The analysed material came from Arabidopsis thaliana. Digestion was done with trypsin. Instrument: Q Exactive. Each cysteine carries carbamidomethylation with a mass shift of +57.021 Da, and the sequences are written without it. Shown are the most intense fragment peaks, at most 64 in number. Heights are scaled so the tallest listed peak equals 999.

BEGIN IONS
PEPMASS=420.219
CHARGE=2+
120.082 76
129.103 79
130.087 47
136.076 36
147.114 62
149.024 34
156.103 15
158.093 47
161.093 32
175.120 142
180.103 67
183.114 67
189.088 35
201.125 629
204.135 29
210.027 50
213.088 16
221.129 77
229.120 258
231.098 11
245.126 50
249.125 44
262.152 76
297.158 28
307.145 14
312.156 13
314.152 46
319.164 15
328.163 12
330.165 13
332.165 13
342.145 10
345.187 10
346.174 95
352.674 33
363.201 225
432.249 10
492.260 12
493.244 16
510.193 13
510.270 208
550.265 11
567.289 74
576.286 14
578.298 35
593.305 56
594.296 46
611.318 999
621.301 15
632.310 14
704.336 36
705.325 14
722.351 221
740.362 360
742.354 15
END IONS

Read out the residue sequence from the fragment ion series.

The precursor's neutral mass is 838.423 Da, given m/z 420.219 and charge 2+.

y ions in order from the C-terminus, measured from water plus a proton (19.018):
y1 175.120: +156.102 = R
y2 262.152: +87.032 = S
y3 363.201: +101.049 = T
y4 510.270: +147.069 = F
y5 611.318: +101.048 = T
y6 740.362: +129.044 = E
Beyond the last y ion, up to the whole peptide (MH+): 99.07 = V

Start at 1.007 (a proton) and follow the b series from the N-terminus:
b2 229.120: +228.113 = a gap (could be D + L/I, or E + V, or M + P, in either order)
b3 330.165: +101.045 = T

The matched peptide reads VETFTSR and has a calculated mass of 838.418 Da.

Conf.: 99%
Ion assignments: y1 at 175.120; y2 at 262.152; y3 at 363.201; y4 at 510.270; y5 at 611.318; y6 at 740.362; b2 at 229.120; b3 at 330.165; y1-NH3 at 158.093; y2-NH3 at 245.126; y3-H2O at 345.187; y3-NH3 at 346.174; y4-H2O at 492.260; y4-NH3 at 493.244; y5-H2O at 593.305; y5-NH3 at 594.296; y5-H2O 2+ at 297.158; y6-H2O at 722.351; b3-H2O at 312.156; a2 at 201.125; internal-TS-CO at 161.093; internal-TS at 189.088; internal-ET-H2O at 213.088; internal-TF-CO at 221.129; internal-ET at 231.098; internal-TF at 249.125; immonium F at 120.082